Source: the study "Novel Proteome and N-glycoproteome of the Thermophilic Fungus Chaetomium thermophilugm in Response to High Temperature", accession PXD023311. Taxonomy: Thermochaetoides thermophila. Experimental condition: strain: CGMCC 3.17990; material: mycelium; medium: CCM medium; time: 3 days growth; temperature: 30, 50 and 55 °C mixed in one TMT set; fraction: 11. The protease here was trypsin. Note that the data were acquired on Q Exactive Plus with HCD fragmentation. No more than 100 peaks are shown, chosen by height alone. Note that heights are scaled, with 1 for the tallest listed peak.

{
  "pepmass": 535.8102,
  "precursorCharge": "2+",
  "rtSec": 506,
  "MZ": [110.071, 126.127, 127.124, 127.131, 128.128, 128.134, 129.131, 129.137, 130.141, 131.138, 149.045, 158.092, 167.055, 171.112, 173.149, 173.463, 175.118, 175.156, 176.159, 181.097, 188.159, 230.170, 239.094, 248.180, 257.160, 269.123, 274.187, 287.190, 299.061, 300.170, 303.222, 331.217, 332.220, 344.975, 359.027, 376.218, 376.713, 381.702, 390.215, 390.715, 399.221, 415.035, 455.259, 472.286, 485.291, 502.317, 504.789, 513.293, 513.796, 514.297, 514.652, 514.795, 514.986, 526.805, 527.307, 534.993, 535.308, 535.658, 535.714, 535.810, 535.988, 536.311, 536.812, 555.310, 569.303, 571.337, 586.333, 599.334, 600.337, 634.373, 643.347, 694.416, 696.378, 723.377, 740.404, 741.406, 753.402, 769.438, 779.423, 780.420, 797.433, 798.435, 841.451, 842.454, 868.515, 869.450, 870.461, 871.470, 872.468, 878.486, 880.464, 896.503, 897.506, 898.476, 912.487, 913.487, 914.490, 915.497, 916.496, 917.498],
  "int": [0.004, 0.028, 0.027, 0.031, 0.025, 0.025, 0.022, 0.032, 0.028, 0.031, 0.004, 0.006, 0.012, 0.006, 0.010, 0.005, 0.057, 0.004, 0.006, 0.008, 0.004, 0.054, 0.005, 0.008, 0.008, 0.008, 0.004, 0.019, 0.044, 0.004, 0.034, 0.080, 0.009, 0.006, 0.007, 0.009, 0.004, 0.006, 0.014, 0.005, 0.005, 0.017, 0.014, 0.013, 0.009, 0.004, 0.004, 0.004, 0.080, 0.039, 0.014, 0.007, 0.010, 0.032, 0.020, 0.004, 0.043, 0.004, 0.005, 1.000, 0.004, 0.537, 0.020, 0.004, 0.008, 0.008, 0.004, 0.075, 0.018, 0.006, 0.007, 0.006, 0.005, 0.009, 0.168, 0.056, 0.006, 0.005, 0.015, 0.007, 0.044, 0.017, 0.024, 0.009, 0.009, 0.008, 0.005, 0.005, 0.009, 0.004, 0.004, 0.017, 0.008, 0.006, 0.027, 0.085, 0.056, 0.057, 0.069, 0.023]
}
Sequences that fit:
1) (+229.16)-TPGNPTVR (0.99)
Protein match: Exo-beta-1,3-glucanase-like protein (CTHT_0043120, G0SAQ5)
Species: Chaetomium thermophilum
Stretches of unproven order: P5-T6
Peaks accounted for: {"126.127": "tag reporter", "127.124": "tag reporter", "127.131": "tag reporter", "128.128": "tag reporter", "128.134": "tag reporter", "129.131": "tag reporter", "129.137": "tag reporter", "130.141": "tag reporter", "131.138": "tag reporter", "158.092": "y1-NH3", "175.118": "y1", "230.170": "intact tag", "257.160": "y2-NH3", "269.123": "int(PGN)", "274.187": "y2", "303.222": "a1", "331.217": "b1", "332.220": "b1+i", "455.259": "y4-NH3", "472.286": "y4", "485.291": "b3", "526.805": "prec-H2O²⁺", "527.307": "prec-H2O²⁺+i", "535.810": "prec²⁺", "536.311": "prec²⁺+i", "536.812": "prec²⁺+2i", "569.303": "y5-NH3", "571.337": "a4", "586.333": "y5", "599.334": "b4", "600.337": "b4+i", "643.347": "y6", "723.377": "y7-NH3", "740.404": "y7", "741.406": "y7+i", "769.438": "a6", "779.423": "b6-H2O", "780.420": "b6-H2O+i", "797.433": "b6", "798.435": "b6+i", "878.486": "b7-H2O", "896.503": "b7", "897.506": "b7+i"}